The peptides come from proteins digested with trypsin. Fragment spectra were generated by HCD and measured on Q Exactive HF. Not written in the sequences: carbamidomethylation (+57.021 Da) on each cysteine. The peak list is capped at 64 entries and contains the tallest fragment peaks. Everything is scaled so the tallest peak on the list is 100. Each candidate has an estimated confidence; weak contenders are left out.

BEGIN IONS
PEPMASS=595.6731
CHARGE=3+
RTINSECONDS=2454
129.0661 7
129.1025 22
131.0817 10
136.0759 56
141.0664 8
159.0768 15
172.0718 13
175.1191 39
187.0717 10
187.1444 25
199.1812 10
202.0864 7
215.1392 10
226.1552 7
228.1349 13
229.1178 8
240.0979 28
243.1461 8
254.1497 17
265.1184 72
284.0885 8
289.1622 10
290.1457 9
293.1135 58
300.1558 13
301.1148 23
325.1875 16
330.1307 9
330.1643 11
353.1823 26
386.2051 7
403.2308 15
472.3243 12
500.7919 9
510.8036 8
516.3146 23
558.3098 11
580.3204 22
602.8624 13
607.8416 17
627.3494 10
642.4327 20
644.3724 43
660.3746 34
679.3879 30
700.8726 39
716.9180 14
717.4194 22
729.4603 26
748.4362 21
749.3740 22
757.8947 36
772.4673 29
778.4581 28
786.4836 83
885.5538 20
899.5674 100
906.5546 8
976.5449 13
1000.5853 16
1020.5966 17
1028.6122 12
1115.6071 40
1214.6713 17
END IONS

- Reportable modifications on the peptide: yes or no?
  Yes. Reportable: cyclisation to pyroglutamate on the N-terminus.

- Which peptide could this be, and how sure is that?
  [Gln->pyro-Glu]-QQIIDAINKVVYKGGR
Match probability: 99%

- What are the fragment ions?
  136.0759 imm(Y), 175.1191 y1, 240.0979 b2, 243.1461 int KGG, 289.1622 y3, 300.1558 int IDA, 325.1875 a3, 353.1823 b3, 510.8036 y9(2+), 580.3204 y5, 602.8624 y11(2+), 660.3746 y12(2+), 679.3879 y6, 716.9180 y13(2+), 717.4194 y13(2+) 13C, 778.4581 y7, 906.5546 y8, 1020.5966 y9

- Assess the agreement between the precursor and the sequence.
  The error is +1.7 ppm, given a calculated m/z of 595.6721.

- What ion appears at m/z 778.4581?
  m/z 778.4581 is y7: the last 7 residues (VVYKGGR), charge 1+.

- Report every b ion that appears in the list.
  b2 and b3.

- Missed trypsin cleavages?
  2 in total, after K9 and K13.